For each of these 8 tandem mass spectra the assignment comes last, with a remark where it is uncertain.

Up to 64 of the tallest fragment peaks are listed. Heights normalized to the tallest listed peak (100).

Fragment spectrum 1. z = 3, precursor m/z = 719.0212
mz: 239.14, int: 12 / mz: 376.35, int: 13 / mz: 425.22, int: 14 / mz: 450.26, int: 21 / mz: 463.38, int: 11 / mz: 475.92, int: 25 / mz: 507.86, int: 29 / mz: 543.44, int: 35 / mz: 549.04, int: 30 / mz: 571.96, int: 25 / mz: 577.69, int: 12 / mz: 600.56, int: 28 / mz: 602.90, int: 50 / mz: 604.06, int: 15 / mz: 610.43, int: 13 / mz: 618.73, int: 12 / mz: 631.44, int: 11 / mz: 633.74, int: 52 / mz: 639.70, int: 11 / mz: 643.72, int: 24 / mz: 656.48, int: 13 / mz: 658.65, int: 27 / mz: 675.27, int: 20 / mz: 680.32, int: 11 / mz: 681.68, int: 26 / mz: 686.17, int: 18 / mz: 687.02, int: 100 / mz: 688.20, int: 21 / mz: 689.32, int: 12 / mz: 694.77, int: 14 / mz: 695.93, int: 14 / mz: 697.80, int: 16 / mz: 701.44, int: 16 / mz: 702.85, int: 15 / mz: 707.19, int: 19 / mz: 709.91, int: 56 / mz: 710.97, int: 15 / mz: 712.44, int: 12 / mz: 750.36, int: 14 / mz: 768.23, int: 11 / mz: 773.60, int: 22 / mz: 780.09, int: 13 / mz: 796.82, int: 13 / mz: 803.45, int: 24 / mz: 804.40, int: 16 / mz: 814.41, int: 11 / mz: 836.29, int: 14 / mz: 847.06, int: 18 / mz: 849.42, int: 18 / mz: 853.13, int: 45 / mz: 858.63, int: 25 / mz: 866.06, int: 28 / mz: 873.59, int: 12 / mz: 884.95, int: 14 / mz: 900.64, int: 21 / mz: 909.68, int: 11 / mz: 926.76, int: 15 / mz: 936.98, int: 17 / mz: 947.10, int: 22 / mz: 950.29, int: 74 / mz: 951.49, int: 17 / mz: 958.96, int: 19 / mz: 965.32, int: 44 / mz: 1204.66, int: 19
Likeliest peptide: [TMT6plex]-SSPSLSILAGGQC[Carbamidomethyl]NESVGY
Reliability: 0.60
Runners-up: anything else (0.40)
Fragment annotation: {"239.14": "y2", "425.22": "y4", "701.44": "b5", "543.44": "b9++", "571.96": "b10++", "600.56": "b11++", "866.06": "b15++", "909.68": "b16++", "958.96": "b17++", "900.64": "b16-H2O++", "950.29": "b17-H2O++"}

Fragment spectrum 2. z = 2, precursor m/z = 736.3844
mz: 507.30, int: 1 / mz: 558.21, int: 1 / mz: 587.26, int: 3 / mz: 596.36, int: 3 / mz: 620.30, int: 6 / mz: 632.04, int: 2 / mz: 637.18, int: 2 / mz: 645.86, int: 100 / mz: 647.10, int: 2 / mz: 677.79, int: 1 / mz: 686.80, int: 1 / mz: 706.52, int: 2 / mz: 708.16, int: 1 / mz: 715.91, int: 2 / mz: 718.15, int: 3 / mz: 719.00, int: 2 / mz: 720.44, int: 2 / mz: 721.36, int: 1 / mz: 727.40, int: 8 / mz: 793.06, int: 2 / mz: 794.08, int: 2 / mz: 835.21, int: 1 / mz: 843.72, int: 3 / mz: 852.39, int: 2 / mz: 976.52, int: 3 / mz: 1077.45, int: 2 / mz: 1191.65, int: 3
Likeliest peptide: [TMT6plex]-NYILDQTNVY
Reliability: 0.90
Elemental formula: C64[13C]4H103N14[15N]O21 | Calculated mass: 1470.7557 Da | Intensity explained: 15% | Bond coverage: 5 of 9 | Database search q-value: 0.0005 | Species: Rattus norvegicus | Residues the ladder does not order: N1-Y2, L4-Q6, V9-Y10
Fragment annotation: {"507.30": "b2", "620.30": "b3", "976.52": "b6", "1077.45": "b7", "1191.65": "b8", "727.40": "precursor-H2O++"}

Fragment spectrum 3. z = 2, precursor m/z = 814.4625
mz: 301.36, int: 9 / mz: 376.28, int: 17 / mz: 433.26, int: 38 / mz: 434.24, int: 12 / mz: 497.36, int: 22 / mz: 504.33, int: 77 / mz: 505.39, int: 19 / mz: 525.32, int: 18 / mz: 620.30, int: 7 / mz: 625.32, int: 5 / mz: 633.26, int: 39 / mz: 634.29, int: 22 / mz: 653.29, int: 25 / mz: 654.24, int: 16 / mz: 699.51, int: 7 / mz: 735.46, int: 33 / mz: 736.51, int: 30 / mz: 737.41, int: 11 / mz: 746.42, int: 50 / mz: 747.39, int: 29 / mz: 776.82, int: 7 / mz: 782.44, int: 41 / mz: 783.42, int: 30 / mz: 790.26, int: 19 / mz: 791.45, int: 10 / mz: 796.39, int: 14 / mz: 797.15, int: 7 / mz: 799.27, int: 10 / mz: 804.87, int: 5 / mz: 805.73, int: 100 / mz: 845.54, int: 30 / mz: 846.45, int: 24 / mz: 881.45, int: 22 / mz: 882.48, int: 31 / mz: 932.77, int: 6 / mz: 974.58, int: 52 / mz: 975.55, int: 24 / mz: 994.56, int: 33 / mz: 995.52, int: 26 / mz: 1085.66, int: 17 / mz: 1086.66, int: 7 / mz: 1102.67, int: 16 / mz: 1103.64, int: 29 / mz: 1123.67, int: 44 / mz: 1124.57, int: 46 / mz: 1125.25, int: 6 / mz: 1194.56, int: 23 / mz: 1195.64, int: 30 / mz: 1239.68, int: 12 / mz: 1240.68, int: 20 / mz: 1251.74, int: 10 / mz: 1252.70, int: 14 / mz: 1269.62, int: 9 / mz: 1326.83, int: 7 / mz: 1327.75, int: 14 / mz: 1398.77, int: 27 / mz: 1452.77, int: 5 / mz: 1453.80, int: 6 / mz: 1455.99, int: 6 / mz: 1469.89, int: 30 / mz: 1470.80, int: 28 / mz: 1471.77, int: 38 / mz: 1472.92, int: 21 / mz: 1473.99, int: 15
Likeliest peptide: [TMT6plex]-ASHQEVLEAGK[TMT6plex] selected as M+1
Reliability: 0.99
Elemental formula: C65[13C]8H121N17[15N]2O22 | Calculated mass: 1625.9143 Da | Intensity explained: 50% | Bond coverage: 10 of 10 | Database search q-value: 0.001 | Species: Rattus norvegicus | Residues the ladder does not order: none
Fragment annotation: {"376.28": "y1", "433.26": "y2", "504.33": "y3", "633.26": "y4", "746.42": "y5", "845.54": "y6", "974.58": "y7", "1102.67": "y8", "1239.68": "y9", "620.30": "y9++", "1326.83": "y10", "301.36": "b1", "525.32": "b3", "653.29": "b4", "782.44": "b5", "881.45": "b6", "994.56": "b7", "1123.67": "b8", "1194.56": "b9", "1251.74": "b10", "1085.66": "y8-NH3", "497.36": "a3", "625.32": "a4", "804.87": "precursor-H2O++", "434.24": "y2 13C", "505.39": "y3 13C", "747.39": "y5 13C", "975.55": "y7 13C", "995.52": "b7 13C", "1086.66": "y8-NH3 13C"}

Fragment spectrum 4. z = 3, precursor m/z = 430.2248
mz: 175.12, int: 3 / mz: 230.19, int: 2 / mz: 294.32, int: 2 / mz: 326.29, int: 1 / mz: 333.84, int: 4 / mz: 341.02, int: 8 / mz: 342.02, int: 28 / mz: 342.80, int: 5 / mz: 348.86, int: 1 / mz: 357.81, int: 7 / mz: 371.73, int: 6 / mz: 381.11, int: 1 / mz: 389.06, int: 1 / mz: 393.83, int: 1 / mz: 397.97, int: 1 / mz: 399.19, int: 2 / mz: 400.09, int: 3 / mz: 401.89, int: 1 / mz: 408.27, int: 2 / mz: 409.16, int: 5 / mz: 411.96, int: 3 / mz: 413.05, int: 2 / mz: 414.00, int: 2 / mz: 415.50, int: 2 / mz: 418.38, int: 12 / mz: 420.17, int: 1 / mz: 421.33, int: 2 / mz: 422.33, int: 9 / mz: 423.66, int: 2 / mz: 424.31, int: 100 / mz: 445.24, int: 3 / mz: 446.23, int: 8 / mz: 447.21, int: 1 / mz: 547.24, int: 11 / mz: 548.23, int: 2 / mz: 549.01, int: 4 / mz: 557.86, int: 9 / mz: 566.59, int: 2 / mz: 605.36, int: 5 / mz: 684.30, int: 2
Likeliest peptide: K[TMT6plex]SC[Carbamidomethyl]HTGVDR
Reliability: 0.75
Runners-up: [TMT6plex]-KSC[Carbamidomethyl]HTGVDR (0.10); anything else (0.15)
Too few site-determining ions to place the modification firmly.
Fragment annotation for the leading candidate: {"175.12": "y1", "446.23": "y4", "547.24": "y5", "684.30": "y6", "445.24": "b2", "605.36": "b3", "371.73": "b4++", "422.33": "b5++", "557.86": "b8++", "424.31": "precursor-H2O+++", "447.21": "y4 13C", "548.23": "y5 13C"}

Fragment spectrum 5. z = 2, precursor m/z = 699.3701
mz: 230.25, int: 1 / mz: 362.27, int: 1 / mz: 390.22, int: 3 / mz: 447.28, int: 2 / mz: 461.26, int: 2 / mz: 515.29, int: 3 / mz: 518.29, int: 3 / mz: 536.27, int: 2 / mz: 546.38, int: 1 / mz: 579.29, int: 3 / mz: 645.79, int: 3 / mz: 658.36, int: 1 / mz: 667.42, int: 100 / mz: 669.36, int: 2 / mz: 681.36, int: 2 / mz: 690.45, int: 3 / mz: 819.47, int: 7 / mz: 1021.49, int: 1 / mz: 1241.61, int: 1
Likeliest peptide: [TMT6plex]-M[Oxidation]SDGSEVAK[TMT6plex]
Reliability: 0.85
Runners-up: anything else (0.15)
Elemental formula: C52[13C]8H102N12[15N]2O21S | Calculated mass: 1396.7274 Da | Intensity explained: 13% | Bond coverage: 4 of 8 | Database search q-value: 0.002 | Residues the ladder does not order: S2-D3, G4-E6, A8-K9
Fragment annotation: {"447.28": "y2", "546.38": "y3", "819.47": "y6", "1021.49": "y8", "579.29": "b3", "658.36": "y4-NH3", "690.45": "precursor-H2O++"}

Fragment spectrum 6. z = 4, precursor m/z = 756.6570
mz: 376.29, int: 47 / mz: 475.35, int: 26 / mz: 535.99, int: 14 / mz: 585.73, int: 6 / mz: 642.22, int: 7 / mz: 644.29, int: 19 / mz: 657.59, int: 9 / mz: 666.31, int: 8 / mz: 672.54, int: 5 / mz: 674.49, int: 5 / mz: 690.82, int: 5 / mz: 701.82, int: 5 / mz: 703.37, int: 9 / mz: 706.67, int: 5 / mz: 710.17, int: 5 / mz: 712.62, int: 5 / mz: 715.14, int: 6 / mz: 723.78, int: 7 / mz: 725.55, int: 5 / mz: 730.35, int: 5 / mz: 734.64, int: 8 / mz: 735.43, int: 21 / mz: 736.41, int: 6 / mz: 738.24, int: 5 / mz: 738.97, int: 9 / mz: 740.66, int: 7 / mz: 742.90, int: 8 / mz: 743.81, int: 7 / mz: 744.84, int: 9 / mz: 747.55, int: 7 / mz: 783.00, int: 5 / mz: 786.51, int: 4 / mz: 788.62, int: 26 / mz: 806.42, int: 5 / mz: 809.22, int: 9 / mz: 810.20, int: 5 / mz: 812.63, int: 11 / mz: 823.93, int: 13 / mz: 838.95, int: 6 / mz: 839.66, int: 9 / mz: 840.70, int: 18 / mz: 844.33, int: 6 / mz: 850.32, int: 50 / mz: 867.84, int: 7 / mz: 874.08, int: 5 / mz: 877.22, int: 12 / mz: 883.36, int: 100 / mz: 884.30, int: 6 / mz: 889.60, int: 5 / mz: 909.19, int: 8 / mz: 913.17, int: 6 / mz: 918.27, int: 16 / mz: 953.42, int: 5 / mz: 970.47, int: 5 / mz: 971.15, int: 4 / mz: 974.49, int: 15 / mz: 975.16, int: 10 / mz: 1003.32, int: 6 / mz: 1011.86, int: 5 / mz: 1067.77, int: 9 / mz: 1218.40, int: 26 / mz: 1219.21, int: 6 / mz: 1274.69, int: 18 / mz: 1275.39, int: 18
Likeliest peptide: [TMT6plex]-RAEVSNAIDQYVTGTIGEGEDLVK[TMT6plex] selected as M+1
Reliability: 0.99
Elemental formula: C125[13C]8H218N32[15N]2O45 | Calculated mass: 3021.6024 Da | Intensity explained: 33% | Bond coverage: 13 of 23 | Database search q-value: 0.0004 | Species: Rattus norvegicus | Residues the ladder does not order: R1-I8, D9-Q10, G14-T15, G19-E20
Fragment annotation: {"376.29": "y1", "475.35": "y2", "703.37": "y4", "889.60": "y6", "535.99": "b8++", "657.59": "b10++", "738.97": "b11++", "788.62": "b12++", "838.95": "b13++", "918.27": "b15++", "974.49": "b16++", "1003.32": "b17++", "1067.77": "b18++", "1218.40": "b21++", "909.19": "b15-H2O++", "1274.69": "b22++ or y22-H2O++"}

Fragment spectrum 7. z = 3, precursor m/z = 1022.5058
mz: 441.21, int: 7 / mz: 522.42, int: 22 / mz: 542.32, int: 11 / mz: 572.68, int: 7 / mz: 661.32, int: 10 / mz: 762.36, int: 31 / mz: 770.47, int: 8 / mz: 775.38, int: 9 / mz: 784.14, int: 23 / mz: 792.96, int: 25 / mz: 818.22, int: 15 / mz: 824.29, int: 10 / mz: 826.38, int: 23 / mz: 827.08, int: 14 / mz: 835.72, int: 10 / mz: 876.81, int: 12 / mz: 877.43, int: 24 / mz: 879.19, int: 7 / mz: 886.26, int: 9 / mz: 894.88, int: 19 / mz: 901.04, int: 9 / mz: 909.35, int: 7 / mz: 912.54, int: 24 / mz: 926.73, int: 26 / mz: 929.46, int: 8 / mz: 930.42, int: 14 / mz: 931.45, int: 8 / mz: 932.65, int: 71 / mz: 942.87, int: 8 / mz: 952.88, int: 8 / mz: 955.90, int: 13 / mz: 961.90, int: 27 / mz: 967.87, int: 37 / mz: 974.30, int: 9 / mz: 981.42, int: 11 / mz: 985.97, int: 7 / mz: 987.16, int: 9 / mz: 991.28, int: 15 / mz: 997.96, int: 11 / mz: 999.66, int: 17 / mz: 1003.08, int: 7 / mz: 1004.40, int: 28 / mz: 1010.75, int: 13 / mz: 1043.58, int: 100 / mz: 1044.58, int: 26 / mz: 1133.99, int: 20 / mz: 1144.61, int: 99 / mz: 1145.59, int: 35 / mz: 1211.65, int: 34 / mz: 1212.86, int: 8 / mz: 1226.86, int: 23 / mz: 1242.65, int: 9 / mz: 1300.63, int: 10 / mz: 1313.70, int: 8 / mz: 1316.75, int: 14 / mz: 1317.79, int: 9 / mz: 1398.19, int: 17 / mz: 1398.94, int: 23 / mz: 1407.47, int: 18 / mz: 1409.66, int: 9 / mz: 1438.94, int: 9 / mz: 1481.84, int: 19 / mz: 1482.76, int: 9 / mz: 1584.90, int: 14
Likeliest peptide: [TMT6plex]-DSTQTPAITPQSQPAATNSSASVETLSF
Reliability: 0.90
Elemental formula: C127[13C]4H210N33[15N]O50 | Calculated mass: 3064.5040 Da | Intensity explained: 42% | Bond coverage: 10 of 27 | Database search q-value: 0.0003 | Species: Rattus norvegicus | Residues the ladder does not order: D1-Q4, P6-A7, P10-Q13, P14-A15, T17-E24, T25-L26, S27-F28
Fragment annotation: {"1242.65": "y12", "1313.70": "y13", "1481.84": "y15", "661.32": "b4", "762.36": "b5", "930.42": "b7", "1043.58": "b8", "1144.61": "b9", "1584.90": "b13", "877.43": "b15++", "1300.63": "b24++", "1407.47": "b26++", "1003.08": "y20-H2O++", "1226.86": "b23-H2O++", "1398.19": "b26-H2O++", "912.54": "b16++ or b7-H2O", "931.45": "b7 13C", "1044.58": "b8 13C", "1145.59": "b9 13C", "1482.76": "y15 13C"}

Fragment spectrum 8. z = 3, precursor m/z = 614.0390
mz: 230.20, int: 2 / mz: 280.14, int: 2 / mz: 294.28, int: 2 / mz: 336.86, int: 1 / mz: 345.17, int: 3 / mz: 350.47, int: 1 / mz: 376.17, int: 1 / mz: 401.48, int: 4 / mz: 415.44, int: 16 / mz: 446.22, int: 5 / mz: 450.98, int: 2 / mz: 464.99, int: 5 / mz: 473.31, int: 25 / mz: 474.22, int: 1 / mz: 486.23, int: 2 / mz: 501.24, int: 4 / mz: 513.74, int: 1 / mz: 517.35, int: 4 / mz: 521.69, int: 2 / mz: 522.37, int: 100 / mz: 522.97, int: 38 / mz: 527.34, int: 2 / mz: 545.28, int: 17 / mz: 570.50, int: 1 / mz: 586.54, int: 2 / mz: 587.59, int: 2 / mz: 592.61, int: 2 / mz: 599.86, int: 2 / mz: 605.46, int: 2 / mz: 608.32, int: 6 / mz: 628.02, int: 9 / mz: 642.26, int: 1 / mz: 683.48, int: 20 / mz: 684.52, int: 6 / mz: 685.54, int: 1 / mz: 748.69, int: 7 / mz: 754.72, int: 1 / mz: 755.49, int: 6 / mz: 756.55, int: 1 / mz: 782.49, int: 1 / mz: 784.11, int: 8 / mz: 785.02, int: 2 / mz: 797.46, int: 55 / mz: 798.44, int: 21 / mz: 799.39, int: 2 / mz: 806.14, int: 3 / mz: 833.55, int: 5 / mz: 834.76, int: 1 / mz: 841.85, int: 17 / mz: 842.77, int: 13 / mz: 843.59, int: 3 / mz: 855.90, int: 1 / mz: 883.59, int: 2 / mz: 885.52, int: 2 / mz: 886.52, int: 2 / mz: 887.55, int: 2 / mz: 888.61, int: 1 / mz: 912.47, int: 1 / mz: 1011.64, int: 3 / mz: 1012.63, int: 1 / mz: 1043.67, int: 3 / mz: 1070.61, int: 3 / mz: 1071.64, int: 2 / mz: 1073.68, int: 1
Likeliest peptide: [TMT6plex]-K[TMT6plex]LEVDPNIQAVR
Reliability: 0.99
Elemental formula: C76[13C]8H144N20[15N]2O23 | Calculated mass: 1839.0984 Da | Intensity explained: 62% | Bond coverage: 8 of 11 | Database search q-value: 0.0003 | Residues the ladder does not order: K1-E3, P6-N7
Fragment annotation: {"345.17": "y3", "473.31": "y4", "586.54": "y5", "797.46": "y7", "1011.64": "y9", "415.44": "b3++", "464.99": "b4++", "1043.67": "b5", "522.37": "b5++", "628.02": "b7++", "748.69": "b9++", "784.11": "b10++", "833.55": "b11++", "683.48": "b2-NH3", "608.32": "precursor-H2O+++", "474.22": "y4 13C", "798.44": "y7 13C", "1012.63": "y9 13C"}

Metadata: Organism of origin: Rattus norvegicus. Recorded for this sample: strain: Han Wistar (RjHan:WI); time: 12 weeks on diet; diet: CDAA and CSAA animals mixed in one TMT plex. The proteins had been digested by trypsin. Instrument: Orbitrap Fusion Lumos (fragmentation by CID). Fragment m/z values are accurate only to about 0.5.